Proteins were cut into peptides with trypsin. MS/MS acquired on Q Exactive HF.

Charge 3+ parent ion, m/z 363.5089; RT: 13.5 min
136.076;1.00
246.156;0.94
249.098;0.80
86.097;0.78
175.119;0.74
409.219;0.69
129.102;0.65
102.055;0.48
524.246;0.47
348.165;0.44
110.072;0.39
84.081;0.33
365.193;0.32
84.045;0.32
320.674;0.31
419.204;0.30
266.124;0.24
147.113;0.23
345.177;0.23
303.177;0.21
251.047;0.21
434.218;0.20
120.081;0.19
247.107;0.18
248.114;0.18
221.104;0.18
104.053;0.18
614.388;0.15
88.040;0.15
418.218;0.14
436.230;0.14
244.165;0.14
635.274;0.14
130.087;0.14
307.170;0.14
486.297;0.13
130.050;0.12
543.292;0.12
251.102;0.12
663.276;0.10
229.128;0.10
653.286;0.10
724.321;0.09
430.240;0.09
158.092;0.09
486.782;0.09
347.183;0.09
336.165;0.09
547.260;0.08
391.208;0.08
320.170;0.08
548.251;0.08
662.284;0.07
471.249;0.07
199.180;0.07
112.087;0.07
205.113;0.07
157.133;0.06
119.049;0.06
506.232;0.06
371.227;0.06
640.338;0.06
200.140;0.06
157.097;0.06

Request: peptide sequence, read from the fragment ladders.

The neutral mass is 1087.505 Da for the 3+ precursor at m/z 363.5089.

y ions: C-terminus first, starting mass water plus a proton (19.018):
y1 175.119: +156.101 = R
y2 246.156: +71.037 = A
y3 409.219: +163.063 = Y
y4 524.246: +115.027 = D
y5 653.286: +129.040 = E
y6 724.321: +71.035 = A
Delta (MH+ - last y): 364.19 = a gap that this step does not resolve

Stepping through the b ions from the N-terminus, beginning from a proton (1.007):
b2 266.124: +265.117 = a gap that may be H + Q (this step gives no order)
b3 365.193: +99.069 = V
b4 436.230: +71.037 = A

Combined: [265.117 Da]VAEDYAR. These steps give only the mass of each gap.

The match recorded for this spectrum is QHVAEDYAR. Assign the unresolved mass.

The gap of 265.117 is QH, calculated 265.117.
Peptide mass: 1087.505 Da (calculated).

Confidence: 0.99
Peak identities: 136.076 immonium Y, 246.156 y2, 249.098 b2-17, 175.119 y1, 409.219 y3, 102.055 immonium E, 524.246 y4, 348.165 b3-17, 110.072 immonium H, 365.193 b3, 84.045 immonium E-18, 419.204 b4-17, 266.124 b2, 248.114 b2-18, 88.040 immonium D, 418.218 b4-18, 436.230 b4, 635.274 y5-18, 663.276 b6-17, 229.128 y2-17, 653.286 y5, 724.321 y6, 158.092 y1-17, 347.183 b3-18, 547.260 b5-18, 391.208 y3-18, 548.251 b5-17, 662.284 b6-18, 112.087 immonium R-17, 205.113 y3^2, 506.232 y4-18